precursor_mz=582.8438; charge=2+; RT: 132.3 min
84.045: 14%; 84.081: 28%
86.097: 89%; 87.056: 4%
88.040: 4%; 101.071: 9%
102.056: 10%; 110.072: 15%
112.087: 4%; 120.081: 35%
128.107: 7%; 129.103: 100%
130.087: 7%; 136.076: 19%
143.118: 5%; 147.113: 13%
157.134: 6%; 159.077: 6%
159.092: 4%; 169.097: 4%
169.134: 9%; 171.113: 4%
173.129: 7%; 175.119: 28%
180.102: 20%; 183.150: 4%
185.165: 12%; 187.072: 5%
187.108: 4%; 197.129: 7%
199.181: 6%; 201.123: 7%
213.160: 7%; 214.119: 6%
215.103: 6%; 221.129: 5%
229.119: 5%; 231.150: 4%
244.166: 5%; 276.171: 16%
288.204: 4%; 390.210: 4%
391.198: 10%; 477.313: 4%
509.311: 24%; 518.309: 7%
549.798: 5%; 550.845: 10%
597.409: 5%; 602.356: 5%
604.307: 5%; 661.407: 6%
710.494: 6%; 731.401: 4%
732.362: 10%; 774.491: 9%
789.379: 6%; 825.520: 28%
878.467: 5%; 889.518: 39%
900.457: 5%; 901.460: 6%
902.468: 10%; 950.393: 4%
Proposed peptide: FKDIM[Oxidation]LLIR - firm
Formula: C54H93N13O13S; Mass error: -0.5 ppm; Matched intensity: 45%; Bonds covered: 6 of 8; From protein: ATP-dependent chromatin assembly factor large subunit (Acf, Q9V9T4); Location: 523-531; Protein's organism: Drosophila melanogaster; Measured neutral mass: 1163.673 Da
Peak annotations:
84.08,K-NH3 immonium
86.10,L/I immonium
88.04,D immonium
112.09,R-NH3 immonium
120.08,F immonium
175.12,y1
276.17,b2
288.20,y2
391.20,b3
477.31,y8-CH4SO^2
509.31,y8^2
550.85,precursor-CH4SO^2
597.41,y5-CH4SO
661.41,y5
710.49,y6-CH4SO
774.49,y6
825.52,y7-CH4SO
889.52,y7

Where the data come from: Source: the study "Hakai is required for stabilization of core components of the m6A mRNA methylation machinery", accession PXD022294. The sample under study is from Drosophila melanogaster. Sample details: strain: S2R+; material: cells; genotype: control knockdown (lacZ dsRNA). Protein digestion was performed with trypsin. The fragmentation method was HCD, and the measurements were made on Q Exactive Plus.